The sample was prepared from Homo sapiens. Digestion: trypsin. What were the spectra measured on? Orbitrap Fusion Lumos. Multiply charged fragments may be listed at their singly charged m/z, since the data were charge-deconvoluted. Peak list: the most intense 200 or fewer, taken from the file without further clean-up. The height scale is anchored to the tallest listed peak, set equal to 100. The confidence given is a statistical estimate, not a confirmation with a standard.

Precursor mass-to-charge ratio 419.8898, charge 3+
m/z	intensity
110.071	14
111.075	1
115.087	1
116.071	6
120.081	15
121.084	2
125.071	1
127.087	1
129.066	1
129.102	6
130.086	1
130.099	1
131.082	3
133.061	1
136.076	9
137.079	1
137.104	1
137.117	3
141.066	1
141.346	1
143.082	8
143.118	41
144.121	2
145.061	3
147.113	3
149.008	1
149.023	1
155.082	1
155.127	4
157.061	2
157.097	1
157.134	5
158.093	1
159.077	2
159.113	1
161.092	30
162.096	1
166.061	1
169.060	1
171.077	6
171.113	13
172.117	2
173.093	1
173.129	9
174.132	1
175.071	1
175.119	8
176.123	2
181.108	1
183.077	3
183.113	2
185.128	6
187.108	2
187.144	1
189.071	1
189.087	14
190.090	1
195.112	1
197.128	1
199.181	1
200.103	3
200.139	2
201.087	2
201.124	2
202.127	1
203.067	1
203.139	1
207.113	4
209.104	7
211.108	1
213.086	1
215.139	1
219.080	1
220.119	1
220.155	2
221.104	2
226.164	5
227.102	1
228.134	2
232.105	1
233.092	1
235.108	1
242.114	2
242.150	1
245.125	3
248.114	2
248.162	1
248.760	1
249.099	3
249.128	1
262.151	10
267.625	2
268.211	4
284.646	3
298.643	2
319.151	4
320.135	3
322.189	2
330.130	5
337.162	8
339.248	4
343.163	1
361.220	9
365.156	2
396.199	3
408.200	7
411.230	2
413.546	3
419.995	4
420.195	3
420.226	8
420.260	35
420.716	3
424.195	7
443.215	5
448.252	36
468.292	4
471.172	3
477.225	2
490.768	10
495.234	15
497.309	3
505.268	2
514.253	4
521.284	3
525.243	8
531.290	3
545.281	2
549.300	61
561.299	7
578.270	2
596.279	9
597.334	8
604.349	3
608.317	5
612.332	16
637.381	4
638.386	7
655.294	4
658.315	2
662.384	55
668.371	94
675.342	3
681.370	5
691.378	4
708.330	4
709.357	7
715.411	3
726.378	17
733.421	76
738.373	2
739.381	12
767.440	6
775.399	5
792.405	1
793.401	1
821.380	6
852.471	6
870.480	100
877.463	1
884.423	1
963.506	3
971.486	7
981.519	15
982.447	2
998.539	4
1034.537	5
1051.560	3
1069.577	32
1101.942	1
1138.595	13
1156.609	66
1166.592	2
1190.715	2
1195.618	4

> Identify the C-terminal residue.
Arginine, written R.

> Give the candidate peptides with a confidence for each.
TSAQHALTSVSR (99%)

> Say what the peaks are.
870.480 (y8) | 733.421 (y7) | 1156.609 (y11) | 549.300 (y5) | 662.384 (y6) | 448.252 (y4) | 1069.577 (y10) | 161.092 (a2) | 981.519 (y9-NH3) | 110.071 (immonium H) | 189.087 (b2) | 1138.595 (y11-H2O) | 490.768 (y9-H2O²⁺) | 262.151 (y2) | 596.279 (b6) | 361.220 (y3) | 337.162 (int AQH) | 525.243 (b5) | 175.119 (y1) | 209.104 (int HA) | 424.195 (int SAQH) | 408.200 (int AQHA) | 709.357 (b7) | 171.077 (b2-H2O) | 852.471 (y8-H2O) | 185.128 (int AL) | 157.134 (int AL-CO) | 681.370 (a7) | 998.539 (y9) | 245.125 (y2-NH3) | 200.103 (int AQ) | 131.082 (int SA-CO) | 715.411 (y7-H2O) | 531.290 (y5-H2O) | 1051.560 (y10-H2O) | 159.077 (int SA) | 176.123 (y1 13C) | 242.114 (b3-H2O) | 298.643 (b6²⁺) | 578.270 (b6-H2O) | 322.189 (int HAL) | 187.108 (int SV) | 159.113 (int SV-CO) | 158.093 (y1-NH3) | 141.066 (int SA-H2O) | 162.096 (a2 13C) | 197.128 (int LT-H2O) | 181.108 (int HA-CO) | 187.144 (int LT-CO) | 792.405 (b8-H2O) | 215.139 (int LT) | 190.090 (b2 13C) | 111.075 (immonium H 13C)

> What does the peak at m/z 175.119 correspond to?
That peak, m/z 175.119, is y1: the last residue (R), charge 1+.